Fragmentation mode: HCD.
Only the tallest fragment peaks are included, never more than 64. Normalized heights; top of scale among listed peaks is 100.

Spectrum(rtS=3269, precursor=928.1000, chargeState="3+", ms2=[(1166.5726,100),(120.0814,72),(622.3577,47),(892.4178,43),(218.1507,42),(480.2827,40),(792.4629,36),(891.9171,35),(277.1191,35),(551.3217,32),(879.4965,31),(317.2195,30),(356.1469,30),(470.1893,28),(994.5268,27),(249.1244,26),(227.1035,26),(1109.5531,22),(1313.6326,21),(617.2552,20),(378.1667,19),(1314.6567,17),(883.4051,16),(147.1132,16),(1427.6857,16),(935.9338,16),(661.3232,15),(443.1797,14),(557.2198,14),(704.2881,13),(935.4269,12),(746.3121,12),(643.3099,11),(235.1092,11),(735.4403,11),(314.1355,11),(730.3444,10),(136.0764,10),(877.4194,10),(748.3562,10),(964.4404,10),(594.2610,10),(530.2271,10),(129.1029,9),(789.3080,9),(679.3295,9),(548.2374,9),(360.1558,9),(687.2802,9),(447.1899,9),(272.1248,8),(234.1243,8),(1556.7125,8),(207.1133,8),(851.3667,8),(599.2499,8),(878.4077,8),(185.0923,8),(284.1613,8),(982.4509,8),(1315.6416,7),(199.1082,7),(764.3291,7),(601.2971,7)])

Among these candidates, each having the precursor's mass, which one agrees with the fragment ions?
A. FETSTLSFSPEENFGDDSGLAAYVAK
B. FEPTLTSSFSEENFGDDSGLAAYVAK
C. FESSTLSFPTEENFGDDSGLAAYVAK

(A)

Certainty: 99%
What each peak is: 1166.5726 (y12), 120.0814 (imm. F), 622.3577 (y6), 892.4178 (y17^2+ iso1), 218.1507 (y2), 480.2827 (y4), 792.4629 (y8), 891.9171 (y17^2+), 277.1191 (b2), 551.3217 (y5), 879.4965 (y9), 317.2195 (y3), 356.1469 (PEE internal), 470.1893 (PEEN internal), 994.5268 (y10), 249.1244 (a2), 227.1035 (PE internal), 1109.5531 (y11), 1313.6326 (y13), 617.2552 (PEENF internal), 378.1667 (b3), 883.4051 (y17-NH3^2+), 147.1132 (y1), 1427.6857 (y14), 935.9338 (y18^2+ iso1), 661.3232 (b6-H2O), 443.1797 (SPEE internal), 935.4269 (y18^2+), 235.1092 (SF internal), 735.4403 (y7), 314.1355 (SPE internal), 136.0764 (imm. Y), 748.3562 (b7-H2O), 129.1029 (y1-H2O), 679.3295 (b6), 548.2374 (b5-H2O), 360.1558 (b3-H2O), 447.1899 (b4-H2O), 207.1133 (SF-CO internal), 185.0923 (SP internal), 982.4509 (b9-H2O), 199.1082 (PE-CO internal)